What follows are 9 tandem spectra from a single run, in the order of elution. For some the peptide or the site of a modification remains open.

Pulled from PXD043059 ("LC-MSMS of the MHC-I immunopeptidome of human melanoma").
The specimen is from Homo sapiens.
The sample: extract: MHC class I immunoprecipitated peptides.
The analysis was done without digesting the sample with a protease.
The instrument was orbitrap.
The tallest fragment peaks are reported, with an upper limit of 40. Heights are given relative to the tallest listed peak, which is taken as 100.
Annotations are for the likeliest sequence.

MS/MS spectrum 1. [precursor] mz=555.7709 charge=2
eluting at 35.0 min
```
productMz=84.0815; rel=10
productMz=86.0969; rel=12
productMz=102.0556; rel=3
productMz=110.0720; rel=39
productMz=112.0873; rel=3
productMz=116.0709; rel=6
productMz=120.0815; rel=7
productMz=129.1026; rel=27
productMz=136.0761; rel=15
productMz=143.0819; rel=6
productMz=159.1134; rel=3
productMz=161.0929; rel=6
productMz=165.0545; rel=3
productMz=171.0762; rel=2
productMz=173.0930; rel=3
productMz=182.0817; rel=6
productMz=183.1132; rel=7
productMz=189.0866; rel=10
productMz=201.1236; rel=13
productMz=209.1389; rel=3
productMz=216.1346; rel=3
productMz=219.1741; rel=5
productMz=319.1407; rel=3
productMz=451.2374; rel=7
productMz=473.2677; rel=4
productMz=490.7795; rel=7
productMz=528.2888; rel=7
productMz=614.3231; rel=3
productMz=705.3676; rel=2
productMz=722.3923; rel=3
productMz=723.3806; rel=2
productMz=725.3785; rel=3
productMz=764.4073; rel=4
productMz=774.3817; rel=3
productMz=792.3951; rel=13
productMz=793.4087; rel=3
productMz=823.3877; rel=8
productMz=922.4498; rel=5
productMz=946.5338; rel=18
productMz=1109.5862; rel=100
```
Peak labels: 182.0817 = y1 +Y | 319.1407 = y2 +H | 823.3877 = y6 | 922.4498 = y7 +V | 189.0866 = b2 +ST | 705.3676 = b6 | 792.3951 = b7 +S | 171.0762 = b2-H2O | 774.3817 = b7-H2O | 161.0929 = a2 | 764.4073 = a7 | 110.0720 = Imm-H | 112.0873 = Imm-R-NH3 | 120.0815 = Imm-F | 136.0761 = Imm-Y
Call: STVFRNSHY
Confidence in the match: good, 95%
Could also be: nothing close
Formula: C49H71N15O15 | Error: +1.7 ppm

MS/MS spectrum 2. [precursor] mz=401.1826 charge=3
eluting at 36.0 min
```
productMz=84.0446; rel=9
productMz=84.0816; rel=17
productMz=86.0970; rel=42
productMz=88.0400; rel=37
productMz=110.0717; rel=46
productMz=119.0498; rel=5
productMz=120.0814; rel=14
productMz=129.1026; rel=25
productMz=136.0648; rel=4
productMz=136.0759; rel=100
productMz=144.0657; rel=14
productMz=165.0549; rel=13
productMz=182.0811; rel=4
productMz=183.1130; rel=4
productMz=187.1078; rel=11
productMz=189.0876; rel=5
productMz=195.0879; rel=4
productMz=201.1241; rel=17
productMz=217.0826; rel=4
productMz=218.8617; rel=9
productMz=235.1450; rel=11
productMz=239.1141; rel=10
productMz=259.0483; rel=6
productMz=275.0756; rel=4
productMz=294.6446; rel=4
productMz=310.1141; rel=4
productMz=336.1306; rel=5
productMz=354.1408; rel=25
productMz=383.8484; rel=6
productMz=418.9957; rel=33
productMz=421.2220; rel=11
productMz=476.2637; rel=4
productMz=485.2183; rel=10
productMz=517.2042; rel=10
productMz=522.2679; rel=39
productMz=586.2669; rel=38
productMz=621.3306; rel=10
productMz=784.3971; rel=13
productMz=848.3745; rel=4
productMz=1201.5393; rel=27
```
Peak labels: 182.0811 = y1 +Y | 485.2183 = y3 +RM[Oxidation] | 586.2669 = y4 +T | 217.0826 = b2 +DT | 354.1408 = b3 +H | 517.2042 = b4 +Y | 421.2220 = y3-CH4SO | 522.2679 = y4-CH4SO | 784.3971 = y6-CH4SO | 336.1306 = b3-H2O | 88.0400 = a1 | 189.0876 = a2 | 1201.5393 = p | 183.1130 = int(VT-H2O) | 201.1241 = int(VT) | 239.1141 = int(TH) | 110.0717 = Imm-H | 136.0759 = Imm-Y
Call: DTHYVTRM[Oxidation]Y
Confidence in the match: firm, 98%
Could also be: nothing close
Formula: C52H76N14O17S | Error: +2.2 ppm

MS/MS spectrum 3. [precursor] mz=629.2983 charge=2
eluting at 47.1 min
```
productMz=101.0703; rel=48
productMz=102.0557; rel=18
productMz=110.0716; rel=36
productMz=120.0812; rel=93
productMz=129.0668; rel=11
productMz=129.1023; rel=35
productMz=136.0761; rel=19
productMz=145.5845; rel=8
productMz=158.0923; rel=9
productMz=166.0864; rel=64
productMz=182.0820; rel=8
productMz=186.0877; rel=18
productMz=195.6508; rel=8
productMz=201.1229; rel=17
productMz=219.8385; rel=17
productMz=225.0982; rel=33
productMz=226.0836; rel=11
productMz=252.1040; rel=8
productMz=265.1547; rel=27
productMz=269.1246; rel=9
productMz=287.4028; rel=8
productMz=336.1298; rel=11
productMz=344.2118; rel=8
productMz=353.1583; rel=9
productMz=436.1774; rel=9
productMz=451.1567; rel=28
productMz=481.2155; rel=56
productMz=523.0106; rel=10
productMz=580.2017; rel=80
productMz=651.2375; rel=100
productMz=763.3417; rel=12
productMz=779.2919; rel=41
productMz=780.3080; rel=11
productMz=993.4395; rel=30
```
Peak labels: 166.0864 = y1 +F | 265.1547 = y2 +V | 225.0982 = b2 +SH | 353.1583 = b3 +Q | 481.2155 = b4 +Q | 763.3417 = b7 +PGQ | 993.4395 = b9 +TE | 336.1298 = b3-NH3 | 158.0923 = int(GQ-CO) | 186.0877 = int(GQ) | 101.0703 = Imm-Q | 102.0557 = Imm-E | 110.0716 = Imm-H | 120.0812 = Imm-F
Call: SHQQPGQTEVF
Confidence in the match: firm, 98%
Could also be: nothing close
Formula: C54H80N16O19 | Error: +2.8 ppm

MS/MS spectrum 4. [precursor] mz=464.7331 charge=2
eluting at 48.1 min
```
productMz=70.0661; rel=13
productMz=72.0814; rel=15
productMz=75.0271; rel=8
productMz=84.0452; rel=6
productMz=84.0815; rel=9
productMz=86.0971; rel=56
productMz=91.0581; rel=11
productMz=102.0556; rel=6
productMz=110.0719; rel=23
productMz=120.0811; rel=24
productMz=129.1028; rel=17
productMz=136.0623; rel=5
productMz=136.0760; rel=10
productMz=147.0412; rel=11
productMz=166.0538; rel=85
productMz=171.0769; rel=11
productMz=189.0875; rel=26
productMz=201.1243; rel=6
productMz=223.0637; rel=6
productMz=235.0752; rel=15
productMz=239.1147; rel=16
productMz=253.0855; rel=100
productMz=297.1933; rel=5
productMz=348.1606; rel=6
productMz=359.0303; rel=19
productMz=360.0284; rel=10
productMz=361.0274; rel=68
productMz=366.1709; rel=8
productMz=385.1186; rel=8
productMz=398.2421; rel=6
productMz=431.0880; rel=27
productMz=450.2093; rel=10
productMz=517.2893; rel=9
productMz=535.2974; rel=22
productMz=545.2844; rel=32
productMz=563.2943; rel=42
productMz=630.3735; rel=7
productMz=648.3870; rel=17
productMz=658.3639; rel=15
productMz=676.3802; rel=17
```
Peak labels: 166.0538 = y1 +M[Oxidation] | 253.0855 = y2 +S | 366.1709 = y3 +L | 239.1147 = b2 +HT | 450.2093 = b5 +GPG | 563.2943 = b6 +L | 676.3802 = b7 +L | 102.0556 = y1-CH4SO | 189.0875 = y2-CH4SO | 235.0752 = y2-H2O | 348.1606 = y3-H2O | 545.2844 = b6-H2O | 658.3639 = b7-H2O | 535.2974 = a6 | 648.3870 = a7 | 201.1243 = int(LS) | 70.0661 = Imm-P | 86.0971 = Imm-L/I | 110.0719 = Imm-H
Call: HTGPGLLSM[Oxidation]
Confidence in the match: fair, 75%
Could also be: HTGPGILSM[Oxidation] [speculative, 15%]

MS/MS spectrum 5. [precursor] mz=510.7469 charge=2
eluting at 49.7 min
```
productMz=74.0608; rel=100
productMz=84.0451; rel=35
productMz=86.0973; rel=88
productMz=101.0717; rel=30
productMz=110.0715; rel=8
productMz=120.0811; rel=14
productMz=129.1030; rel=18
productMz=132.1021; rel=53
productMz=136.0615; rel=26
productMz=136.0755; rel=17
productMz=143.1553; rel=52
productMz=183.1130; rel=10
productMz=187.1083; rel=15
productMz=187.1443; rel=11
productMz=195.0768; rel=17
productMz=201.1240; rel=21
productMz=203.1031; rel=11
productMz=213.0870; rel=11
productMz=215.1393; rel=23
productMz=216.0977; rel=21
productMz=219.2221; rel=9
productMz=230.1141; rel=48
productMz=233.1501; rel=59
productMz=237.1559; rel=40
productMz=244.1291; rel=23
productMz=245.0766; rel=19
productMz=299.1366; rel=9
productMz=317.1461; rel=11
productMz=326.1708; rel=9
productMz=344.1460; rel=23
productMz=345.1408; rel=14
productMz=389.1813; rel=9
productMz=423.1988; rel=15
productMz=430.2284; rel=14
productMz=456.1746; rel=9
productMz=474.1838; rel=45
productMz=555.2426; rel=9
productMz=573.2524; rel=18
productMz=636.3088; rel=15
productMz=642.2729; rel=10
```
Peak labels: 132.1021 = y1 +L | 233.1501 = y2 +T | 230.1141 = b2 +TQ | 345.1408 = b3 +D | 474.1838 = b4 +E | 573.2524 = b5 +V | 215.1393 = y2-H2O | 430.2284 = y4-H2O | 213.0870 = b2-NH3 | 456.1746 = b4-H2O | 555.2426 = b5-H2O | 642.2729 = b6-H2O | 74.0608 = a1 | 317.1461 = a3 | 187.1083 = int(VS) | 216.0977 = int(SQ) | 245.0766 = int(DE) | 344.1460 = int(DEV) | 84.0451 = Imm-E-H2O | 86.0973 = Imm-L/I | 101.0717 = Imm-Q
Call: TQDEVSQTL
Confidence in the match: good, 95%
Could also be: nothing close
Formula: C41H69N11O19 | Error: +2.1 ppm

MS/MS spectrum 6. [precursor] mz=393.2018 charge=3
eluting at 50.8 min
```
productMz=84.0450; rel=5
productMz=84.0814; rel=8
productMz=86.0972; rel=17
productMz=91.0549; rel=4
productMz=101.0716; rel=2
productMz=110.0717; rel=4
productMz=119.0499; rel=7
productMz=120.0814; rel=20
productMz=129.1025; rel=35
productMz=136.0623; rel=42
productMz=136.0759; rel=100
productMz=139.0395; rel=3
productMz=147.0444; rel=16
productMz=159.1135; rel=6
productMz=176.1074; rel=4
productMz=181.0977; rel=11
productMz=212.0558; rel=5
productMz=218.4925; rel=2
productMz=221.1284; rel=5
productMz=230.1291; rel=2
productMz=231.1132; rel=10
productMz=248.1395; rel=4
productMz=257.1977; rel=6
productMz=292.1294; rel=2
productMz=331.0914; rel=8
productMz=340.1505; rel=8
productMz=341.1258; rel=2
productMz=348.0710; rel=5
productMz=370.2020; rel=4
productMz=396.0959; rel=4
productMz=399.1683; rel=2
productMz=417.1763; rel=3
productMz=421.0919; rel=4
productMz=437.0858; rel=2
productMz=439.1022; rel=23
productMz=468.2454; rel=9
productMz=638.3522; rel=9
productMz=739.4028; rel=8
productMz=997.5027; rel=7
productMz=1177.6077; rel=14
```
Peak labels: nothing assigned
Call: unknown

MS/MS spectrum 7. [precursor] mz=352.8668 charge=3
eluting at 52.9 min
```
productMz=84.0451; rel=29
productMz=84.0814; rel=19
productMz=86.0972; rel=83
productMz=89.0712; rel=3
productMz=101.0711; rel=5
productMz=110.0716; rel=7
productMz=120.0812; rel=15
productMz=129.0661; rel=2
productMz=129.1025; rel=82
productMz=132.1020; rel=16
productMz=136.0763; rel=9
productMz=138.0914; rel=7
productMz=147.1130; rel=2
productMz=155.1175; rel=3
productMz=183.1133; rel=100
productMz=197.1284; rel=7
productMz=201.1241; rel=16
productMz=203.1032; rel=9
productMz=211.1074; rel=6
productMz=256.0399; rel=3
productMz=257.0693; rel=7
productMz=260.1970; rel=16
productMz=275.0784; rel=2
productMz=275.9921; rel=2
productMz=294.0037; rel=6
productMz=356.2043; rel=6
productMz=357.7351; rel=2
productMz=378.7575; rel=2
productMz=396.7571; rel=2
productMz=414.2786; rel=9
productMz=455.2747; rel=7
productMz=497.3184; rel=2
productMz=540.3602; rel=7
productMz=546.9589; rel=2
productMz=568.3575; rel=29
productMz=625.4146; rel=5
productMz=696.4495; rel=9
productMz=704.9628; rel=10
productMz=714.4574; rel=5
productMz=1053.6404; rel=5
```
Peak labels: nothing assigned
Call: not identified

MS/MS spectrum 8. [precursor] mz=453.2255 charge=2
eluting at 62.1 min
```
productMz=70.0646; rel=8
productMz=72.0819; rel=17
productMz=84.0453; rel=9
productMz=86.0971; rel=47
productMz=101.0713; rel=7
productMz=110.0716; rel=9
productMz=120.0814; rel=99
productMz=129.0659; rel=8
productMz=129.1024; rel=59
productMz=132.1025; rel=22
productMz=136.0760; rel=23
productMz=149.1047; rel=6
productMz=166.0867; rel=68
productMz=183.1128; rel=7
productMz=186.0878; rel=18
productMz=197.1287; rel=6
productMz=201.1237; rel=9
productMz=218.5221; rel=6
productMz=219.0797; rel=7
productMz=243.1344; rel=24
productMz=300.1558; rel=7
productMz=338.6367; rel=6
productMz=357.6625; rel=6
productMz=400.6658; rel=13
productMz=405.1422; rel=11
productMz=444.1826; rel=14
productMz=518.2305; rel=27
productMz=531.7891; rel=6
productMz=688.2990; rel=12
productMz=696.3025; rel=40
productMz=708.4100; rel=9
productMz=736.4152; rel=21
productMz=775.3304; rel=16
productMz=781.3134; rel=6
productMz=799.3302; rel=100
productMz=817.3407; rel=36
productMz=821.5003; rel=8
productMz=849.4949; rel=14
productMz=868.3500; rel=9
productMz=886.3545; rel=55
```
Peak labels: 132.1025 = y1 +L | 219.0797 = b2 +M[Oxidation]A | 405.1422 = b4 +AD | 518.2305 = b5 +I | 243.1344 = y2-NH3 | 300.1558 = y3-NH3 | 84.0453 = Imm-Q-NH3 | 86.0971 = Imm-L/I | 101.0713 = Imm-Q
Call: M[Oxidation]AADIAGQL
Confidence in the match: fair, 75%
Could also be: nothing close

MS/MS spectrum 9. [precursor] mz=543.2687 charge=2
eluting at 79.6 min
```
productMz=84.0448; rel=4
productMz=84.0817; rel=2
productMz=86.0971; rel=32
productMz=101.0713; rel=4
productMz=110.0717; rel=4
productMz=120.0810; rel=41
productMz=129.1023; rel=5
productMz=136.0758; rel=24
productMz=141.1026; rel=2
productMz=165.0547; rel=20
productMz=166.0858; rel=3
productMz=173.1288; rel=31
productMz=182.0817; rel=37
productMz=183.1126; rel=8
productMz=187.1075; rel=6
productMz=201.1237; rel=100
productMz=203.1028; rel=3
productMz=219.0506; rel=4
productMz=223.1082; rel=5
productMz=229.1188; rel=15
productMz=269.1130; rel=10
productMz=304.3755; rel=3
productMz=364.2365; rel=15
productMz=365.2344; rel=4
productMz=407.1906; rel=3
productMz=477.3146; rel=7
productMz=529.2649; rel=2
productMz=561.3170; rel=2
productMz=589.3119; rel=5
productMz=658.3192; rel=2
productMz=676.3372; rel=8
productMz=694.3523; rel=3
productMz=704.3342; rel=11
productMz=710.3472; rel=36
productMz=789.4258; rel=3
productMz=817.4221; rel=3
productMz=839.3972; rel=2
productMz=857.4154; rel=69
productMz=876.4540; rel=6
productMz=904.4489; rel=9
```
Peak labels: 182.0817 = y1 +Y | 269.1130 = y2 +S | 710.3472 = y6 | 857.4154 = y7 +F | 229.1188 = b2 +DL | 589.3119 = b5 +FGR | 704.3342 = b6 +D | 817.4221 = b7 +L | 904.4489 = b8 +S | 839.3972 = y7-H2O | 201.1237 = a2 | 561.3170 = a5 | 676.3372 = a6 | 789.4258 = a7 | 876.4540 = a8 | 86.0971 = Imm-L/I | 120.0810 = Imm-F | 136.0758 = Imm-Y
Call: DLFGRDLSY
Confidence in the match: good, 95%
Could also be: nothing close
Formula: C49H72N12O16 | Error: +3.6 ppm